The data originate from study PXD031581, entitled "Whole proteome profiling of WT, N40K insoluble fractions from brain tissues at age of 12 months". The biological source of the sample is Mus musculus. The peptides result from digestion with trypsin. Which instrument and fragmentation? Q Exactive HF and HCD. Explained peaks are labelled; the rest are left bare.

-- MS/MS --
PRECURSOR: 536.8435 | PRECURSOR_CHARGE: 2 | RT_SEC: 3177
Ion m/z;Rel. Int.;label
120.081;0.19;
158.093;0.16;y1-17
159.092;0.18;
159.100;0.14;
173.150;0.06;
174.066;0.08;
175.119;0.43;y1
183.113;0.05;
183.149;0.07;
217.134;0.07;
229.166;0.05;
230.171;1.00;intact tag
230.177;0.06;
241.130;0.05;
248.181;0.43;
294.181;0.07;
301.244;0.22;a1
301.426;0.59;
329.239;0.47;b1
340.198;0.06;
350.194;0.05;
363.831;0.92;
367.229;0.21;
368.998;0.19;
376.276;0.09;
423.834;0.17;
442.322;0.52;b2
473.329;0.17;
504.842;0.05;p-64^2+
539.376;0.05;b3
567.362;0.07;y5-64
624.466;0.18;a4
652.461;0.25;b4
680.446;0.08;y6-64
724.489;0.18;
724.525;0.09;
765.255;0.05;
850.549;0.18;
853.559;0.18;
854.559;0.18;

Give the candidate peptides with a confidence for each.
(+229.16)-VLPIM(+15.99)VR
Confidence: 0.98

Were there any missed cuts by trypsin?
None.

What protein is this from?
Ral GTPase-activating protein subunit alpha-1 (Ralgapa1, Q6GYP7), residues 1966 to 1972.

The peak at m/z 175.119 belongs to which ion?
Peak at m/z 175.119, assigned y1: the last residue (R), charge 1+.